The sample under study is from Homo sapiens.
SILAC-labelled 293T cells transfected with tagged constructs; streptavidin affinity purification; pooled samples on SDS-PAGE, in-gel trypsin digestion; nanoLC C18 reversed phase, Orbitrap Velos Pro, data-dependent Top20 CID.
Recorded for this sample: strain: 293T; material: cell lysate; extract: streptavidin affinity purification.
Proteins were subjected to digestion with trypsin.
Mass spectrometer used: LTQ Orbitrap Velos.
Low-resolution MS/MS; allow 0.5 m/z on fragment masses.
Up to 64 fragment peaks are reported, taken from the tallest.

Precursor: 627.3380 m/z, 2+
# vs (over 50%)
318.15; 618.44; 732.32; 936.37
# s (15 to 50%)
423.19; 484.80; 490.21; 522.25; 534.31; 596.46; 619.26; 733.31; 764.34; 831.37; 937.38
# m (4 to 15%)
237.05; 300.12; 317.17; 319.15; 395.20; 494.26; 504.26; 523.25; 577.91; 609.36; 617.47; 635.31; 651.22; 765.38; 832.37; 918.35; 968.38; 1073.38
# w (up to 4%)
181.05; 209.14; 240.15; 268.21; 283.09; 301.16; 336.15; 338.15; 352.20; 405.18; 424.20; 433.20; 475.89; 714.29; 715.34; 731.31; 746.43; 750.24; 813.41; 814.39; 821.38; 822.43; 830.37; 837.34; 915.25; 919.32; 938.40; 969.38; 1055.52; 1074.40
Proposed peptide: VSVHVIEGDHR[Label:13C(6)], 99%
Modified residues: a heavy SILAC label on R11
Calculated mass: 1252.6620 Da
Error: -0.4 ppm
Bond coverage: 10 of 10
Species: Homo sapiens
Neutral mass: 1252.661 Da
Annotated peaks:
b9	936.37
y2	318.15
parent-H2O²⁺	618.44
y6	732.32
b9 isotope	937.38
y8²⁺	484.80
b5	522.25
y7	831.37
y9²⁺	534.31
b4	423.19
y5	619.26
b7	764.34
y4	490.21
y6 isotope	733.31
y10²⁺	577.91
y7 isotope	832.37
b6-H2O	617.47
b5 isotope	523.25
a5	494.26
b5-H2O	504.26
y2-H2O	300.12
y8	968.38
b6	635.31
a4	395.20
b7 isotope	765.38
b10	1073.38
b9-H2O	918.35
b4 isotope	424.20
y8 isotope	969.38
y1	181.05
b7-H2O	746.43
b10 isotope	1074.40
b4-H2O	405.18
y6-H2O	714.29
b8	821.38
y7-H2O	813.41
y3	433.20
b9-H2O isotope	919.32
b10-H2O	1055.52
b8 isotope	822.43